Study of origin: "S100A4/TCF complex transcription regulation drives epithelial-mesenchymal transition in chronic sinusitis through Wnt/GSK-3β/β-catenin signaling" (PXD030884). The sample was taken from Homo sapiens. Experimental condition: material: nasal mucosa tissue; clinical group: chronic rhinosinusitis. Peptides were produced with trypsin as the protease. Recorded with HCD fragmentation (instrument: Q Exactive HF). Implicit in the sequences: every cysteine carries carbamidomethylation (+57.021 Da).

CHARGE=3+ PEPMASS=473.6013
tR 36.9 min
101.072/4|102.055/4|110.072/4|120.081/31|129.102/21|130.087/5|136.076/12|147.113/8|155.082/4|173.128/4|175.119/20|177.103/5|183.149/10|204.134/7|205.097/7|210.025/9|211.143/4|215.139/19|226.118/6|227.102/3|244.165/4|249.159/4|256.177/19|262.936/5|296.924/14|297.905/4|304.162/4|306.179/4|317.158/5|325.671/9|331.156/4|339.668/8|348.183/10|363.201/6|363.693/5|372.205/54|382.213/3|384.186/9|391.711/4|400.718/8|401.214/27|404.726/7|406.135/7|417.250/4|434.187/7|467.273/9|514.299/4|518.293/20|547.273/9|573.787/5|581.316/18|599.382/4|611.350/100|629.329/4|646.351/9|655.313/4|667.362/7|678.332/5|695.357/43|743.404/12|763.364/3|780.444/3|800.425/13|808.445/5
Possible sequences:
* RVPNNNLPIPER: 0.99
Molecular formula: C61H103N21O18; Monoisotopic mass: 1417.7790 Da; Error: +2.2 ppm; Explained intensity: 51%; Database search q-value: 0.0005
Peak identities: 102.055 (immonium E); 120.081 (b2-NH3²⁺); 175.119 (y1); 183.149 (internal LP-CO); 211.143 (internal LP); 227.102 (internal PE); 256.177 (b2); 304.162 (y2); 306.179 (y5²⁺); 339.668 (b6-NH3²⁺); 348.183 (b6²⁺); 384.186 (y3-NH3); 401.214 (y3); 404.726 (b7²⁺); 467.273 (b4); 514.299 (y4); 581.316 (b5); 611.350 (y5); 667.362 (a6); 678.332 (b6-NH3); 695.357 (b6); 780.444 (a7); 808.445 (b7)